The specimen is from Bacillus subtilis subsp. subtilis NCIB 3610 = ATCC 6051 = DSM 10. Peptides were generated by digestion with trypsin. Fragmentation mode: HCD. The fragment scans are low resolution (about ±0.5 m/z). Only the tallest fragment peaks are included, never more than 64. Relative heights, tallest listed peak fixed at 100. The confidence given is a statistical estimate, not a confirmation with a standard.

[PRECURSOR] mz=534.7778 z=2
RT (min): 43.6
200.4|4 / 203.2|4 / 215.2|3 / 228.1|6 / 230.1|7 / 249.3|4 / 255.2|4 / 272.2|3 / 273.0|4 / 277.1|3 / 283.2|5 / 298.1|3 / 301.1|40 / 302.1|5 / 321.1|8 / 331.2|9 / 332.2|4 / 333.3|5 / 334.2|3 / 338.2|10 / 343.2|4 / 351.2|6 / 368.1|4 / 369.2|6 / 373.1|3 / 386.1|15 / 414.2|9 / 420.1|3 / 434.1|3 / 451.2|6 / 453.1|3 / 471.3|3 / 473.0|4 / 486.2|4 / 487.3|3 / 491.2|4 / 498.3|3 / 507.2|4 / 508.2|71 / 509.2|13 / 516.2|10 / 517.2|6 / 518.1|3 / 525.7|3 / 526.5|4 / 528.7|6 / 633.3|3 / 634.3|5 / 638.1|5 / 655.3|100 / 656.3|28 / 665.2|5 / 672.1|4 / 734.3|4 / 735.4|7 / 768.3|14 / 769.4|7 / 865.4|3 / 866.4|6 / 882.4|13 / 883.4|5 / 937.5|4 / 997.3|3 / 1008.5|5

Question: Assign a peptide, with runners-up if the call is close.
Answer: ADNLFGLYR
Confidence: 0.99

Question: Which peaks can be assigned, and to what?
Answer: 273.0 = a3, 301.1 = b3, 338.2 = y2, 386.1 = a4, 414.2 = b4, 451.2 = y3, 491.2 = y4-NH3, 508.2 = y4, 509.2 = y4 iso1, 655.3 = y5, 656.3 = y5 iso1, 768.3 = y6, 769.4 = y6 iso1, 865.4 = y7-NH3, 866.4 = a8, 882.4 = y7, 883.4 = y7 iso1